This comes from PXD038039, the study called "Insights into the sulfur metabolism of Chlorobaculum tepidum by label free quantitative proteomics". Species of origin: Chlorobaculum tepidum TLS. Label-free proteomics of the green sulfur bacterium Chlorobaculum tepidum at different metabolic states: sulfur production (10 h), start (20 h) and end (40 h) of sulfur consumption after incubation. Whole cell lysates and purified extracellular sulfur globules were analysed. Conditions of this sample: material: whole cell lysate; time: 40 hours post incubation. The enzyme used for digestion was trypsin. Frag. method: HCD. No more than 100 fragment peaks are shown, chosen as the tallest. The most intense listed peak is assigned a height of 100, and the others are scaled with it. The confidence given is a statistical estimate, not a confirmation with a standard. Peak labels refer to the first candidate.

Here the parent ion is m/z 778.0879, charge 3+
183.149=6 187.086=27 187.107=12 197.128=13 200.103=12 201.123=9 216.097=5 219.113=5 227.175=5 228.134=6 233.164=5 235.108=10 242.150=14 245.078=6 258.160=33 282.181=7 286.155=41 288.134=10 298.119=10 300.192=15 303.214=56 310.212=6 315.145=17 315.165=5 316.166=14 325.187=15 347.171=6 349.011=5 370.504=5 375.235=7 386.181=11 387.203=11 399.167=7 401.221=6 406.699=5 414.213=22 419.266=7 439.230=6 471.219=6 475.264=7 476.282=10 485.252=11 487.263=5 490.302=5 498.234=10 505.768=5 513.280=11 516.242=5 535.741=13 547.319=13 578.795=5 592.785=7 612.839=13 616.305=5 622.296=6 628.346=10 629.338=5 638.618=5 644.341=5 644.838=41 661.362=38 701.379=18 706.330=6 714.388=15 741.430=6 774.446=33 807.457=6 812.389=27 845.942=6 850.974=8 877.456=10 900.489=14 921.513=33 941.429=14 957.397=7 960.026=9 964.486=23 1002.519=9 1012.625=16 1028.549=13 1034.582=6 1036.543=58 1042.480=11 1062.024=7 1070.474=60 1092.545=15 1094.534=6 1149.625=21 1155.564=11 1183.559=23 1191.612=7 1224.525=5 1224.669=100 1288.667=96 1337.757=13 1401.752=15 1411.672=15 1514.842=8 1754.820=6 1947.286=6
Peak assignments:
ion	m/z
y2	303.21
y4	475.26
y5	622.30
y8	877.46
y8²⁺	439.23
y9	964.49
y10	1092.55
y11	1191.61
y12	1288.67
y12²⁺	644.84
y13	1401.75
y13²⁺	701.38
y14	1514.84
y15²⁺	807.46
y16²⁺	850.97
y18²⁺	960.03
b2	286.16
b3	414.21
b4	485.25
y7-CH4SO	714.39
y9-CH4SO	900.49
y10-CH4SO	1028.55
y12-CH4SO	1224.67
y12-CH4SO²⁺	612.84
y13-CH4SO	1337.76
a2	258.16
int SVL-H2O	282.18
int SVL	300.19
int LPV	310.21
int VQS	315.17
int PVQ	325.19
int QAF	347.17
int WQA	386.18
Candidate: VWQAFSVLLPVQSVGVM(+15.99)GDKR, 99%
Chemical formula: C106H170N28O29S; Precursor error: +0.4 ppm; Matched intensity: 46%; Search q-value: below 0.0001; Protein: GMP synthase [glutamine-hydrolyzing] (guaA, Q8KFZ5); Neutral mass: 2331.242 Da; Residues the ladder does not order: V1-W2, V14-V16, G18-D19, K20-R21
Probable co-eluting peptide: IQRDPSDEELLDFLNATSLR/3 at m/z 778.06, with b2 242.15, y3 375.24, y4 476.28, b4 513.28, y5 547.32, y6 661.36, y7 774.45, b7 812.39, y8 921.51, b8 941.43, y9 1036.54, b9 1070.47, y10 1149.63, b10 1183.56, b12 1411.67